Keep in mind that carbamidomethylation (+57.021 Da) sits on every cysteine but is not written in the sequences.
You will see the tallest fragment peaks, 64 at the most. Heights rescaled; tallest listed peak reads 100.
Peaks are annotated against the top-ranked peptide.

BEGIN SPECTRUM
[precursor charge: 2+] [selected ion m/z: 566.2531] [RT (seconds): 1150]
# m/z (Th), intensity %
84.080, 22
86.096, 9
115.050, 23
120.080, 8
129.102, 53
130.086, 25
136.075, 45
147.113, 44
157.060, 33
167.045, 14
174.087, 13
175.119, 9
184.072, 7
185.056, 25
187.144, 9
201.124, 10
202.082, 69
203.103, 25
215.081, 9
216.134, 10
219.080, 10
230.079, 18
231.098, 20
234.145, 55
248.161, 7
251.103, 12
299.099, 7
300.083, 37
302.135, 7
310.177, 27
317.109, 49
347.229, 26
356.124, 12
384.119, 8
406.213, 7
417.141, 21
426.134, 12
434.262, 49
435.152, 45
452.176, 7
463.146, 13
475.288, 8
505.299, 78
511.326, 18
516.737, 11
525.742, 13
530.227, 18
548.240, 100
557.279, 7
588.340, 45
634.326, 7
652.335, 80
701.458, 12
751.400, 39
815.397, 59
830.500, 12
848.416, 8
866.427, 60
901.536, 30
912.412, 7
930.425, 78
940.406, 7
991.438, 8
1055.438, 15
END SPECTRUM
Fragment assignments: 147.11 y1, 234.15 y2, 347.23 y3, 434.26 y4, 505.30 y5, 652.34 y6, 815.40 y7, 930.43 y8, 202.08 b2, 317.11 b3, 129.10 y1-H2O, 130.09 y1-NH3, 216.13 y2-H2O, 634.33 y6-H2O, 751.40 y7-CH4SO, 866.43 y8-CH4SO, 912.41 y8-H2O, 184.07 b2-H2O, 185.06 b2-NH3, 299.10 b3-H2O, 300.08 b3-NH3, 463.15 b4-NH3, 174.09 a2, 201.12 internal SL, 219.08 internal M[Oxidation]A, 230.08 internal ND, 426.13 internal DYM[Oxidation], 84.08 immonium K-NH3, 86.10 immonium L/I, 136.08 immonium Y
Peptide candidates: {"SNDYM[Oxidation]ASLSK": 0.99}
Mods: oxidation on M5; Molecular formula: C46H74N12O19S; Theoretical neutral mass: 1130.4914 Da; Precursor error: +0.2 ppm; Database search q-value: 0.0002; From protein: Uncharacterized protein (KIW84_064100, A0A9D4WBP2); Species: Pisum sativum; Observed mass: 1130.492 Da; Order not shown by the fragments: S1-N2

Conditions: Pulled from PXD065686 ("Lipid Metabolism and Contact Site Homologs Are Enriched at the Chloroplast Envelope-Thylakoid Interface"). Derived from Lathyrus oleraceus. Experimental condition: material: chloroplast membrane fraction; extract: sucrose gradient membrane fraction, in-gel tryptic digest. Digest: trypsin. Spectrometer: Orbitrap Eclipse.